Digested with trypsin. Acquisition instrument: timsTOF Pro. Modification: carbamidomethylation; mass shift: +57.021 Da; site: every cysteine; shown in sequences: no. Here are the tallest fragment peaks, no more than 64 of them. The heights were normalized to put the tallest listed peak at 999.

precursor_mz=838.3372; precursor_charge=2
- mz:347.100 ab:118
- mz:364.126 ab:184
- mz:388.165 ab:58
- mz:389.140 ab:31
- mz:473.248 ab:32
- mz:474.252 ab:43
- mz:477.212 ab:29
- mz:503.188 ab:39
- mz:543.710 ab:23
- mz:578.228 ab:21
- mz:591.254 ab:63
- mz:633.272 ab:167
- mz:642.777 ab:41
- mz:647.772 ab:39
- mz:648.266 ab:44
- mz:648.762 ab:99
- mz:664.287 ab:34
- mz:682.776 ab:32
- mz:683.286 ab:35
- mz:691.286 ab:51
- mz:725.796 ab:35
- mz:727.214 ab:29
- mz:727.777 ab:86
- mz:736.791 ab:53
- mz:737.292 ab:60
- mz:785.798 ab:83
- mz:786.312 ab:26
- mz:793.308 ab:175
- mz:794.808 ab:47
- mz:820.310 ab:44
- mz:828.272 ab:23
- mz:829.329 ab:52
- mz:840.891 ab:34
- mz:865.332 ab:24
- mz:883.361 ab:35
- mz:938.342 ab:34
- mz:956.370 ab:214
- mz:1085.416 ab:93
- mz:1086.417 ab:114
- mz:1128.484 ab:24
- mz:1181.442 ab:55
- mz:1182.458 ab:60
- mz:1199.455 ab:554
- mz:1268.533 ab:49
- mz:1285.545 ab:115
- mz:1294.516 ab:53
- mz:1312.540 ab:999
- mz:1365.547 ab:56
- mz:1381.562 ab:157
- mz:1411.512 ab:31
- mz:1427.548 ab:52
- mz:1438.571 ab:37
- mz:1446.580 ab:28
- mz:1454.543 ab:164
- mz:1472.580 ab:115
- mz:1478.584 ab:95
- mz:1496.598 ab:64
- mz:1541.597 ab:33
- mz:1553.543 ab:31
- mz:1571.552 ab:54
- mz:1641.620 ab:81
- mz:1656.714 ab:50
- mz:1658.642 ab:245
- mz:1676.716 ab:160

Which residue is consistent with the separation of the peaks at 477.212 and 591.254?
The gap is 114.042, which matches asparagine (N), residue mass 114.043.

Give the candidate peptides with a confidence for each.
KGWTCCYENLCNA (0.99)

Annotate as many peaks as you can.
1312.540 -> b10, 1199.455 -> b9, 956.370 -> b7, 364.126 -> y3, 793.308 -> b6, 633.272 -> b5, 1454.543 -> b11-H2O, 347.100 -> y3-NH3, 1472.580 -> b11, 1086.417 -> b8 iso1, 1085.416 -> b8, 727.777 -> b11-H2O++, 591.254 -> y5, 737.292 -> b11++ iso1, 388.165 -> internal NLC, 1181.442 -> b9-H2O, 1294.516 -> b10-H2O, 736.791 -> b11++, 829.329 -> precursor-H2O++, 648.266 -> b10-NH3++, 647.772 -> b10-H2O++, 883.361 -> y7, 473.248 -> b4, 477.212 -> y4

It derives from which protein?
Uncharacterized protein LOC122147184 isoform X1 (LOC122147184, A0A9R0B712, Cyprinus carpio), residues 103 to 115 (other genes whose proteins hold it: 1).

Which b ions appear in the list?
b4, b5, b6, b7, b8, b9, b10 and b11.

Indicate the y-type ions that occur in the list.
y3, y4, y5 and y7.